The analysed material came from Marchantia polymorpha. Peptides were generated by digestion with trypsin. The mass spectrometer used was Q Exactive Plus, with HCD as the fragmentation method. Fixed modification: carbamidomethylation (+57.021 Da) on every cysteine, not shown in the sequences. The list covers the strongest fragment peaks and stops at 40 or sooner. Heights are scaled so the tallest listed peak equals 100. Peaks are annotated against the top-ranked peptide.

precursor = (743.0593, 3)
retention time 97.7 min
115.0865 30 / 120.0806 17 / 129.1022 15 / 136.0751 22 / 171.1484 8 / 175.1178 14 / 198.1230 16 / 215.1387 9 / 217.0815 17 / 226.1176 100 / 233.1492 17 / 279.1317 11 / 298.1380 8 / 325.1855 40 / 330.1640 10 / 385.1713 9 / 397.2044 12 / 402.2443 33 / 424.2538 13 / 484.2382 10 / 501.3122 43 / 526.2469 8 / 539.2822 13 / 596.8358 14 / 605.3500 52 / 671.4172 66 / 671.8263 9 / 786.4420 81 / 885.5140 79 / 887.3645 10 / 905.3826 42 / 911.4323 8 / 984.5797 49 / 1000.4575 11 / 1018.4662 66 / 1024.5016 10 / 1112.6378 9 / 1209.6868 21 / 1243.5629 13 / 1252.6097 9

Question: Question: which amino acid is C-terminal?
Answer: R, arginine.

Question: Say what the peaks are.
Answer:
175.1178 y1
402.2443 y4
501.3122 y5
671.4172 y7
786.4420 y8
885.5140 y9
984.5797 y10
1112.6378 y11
1209.6868 y12
605.3500 y12++
385.1713 b4
484.2382 b5
905.3826 b8
1018.4662 b9
1243.5629 b11
596.8358 y12-NH3++
887.3645 b8-H2O
1000.4575 b9-H2O
198.1230 internal PQ-CO
226.1176 internal PQ
298.1380 internal PAE
325.1855 internal PQV
397.2044 internal PAEV
424.2538 internal PQVV
526.2469 internal PAEVE
539.2822 internal PQVVD
136.0751 immonium Y

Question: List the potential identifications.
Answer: SPAEVEEYLPQVVDGIVGGIR
Reliability: very strong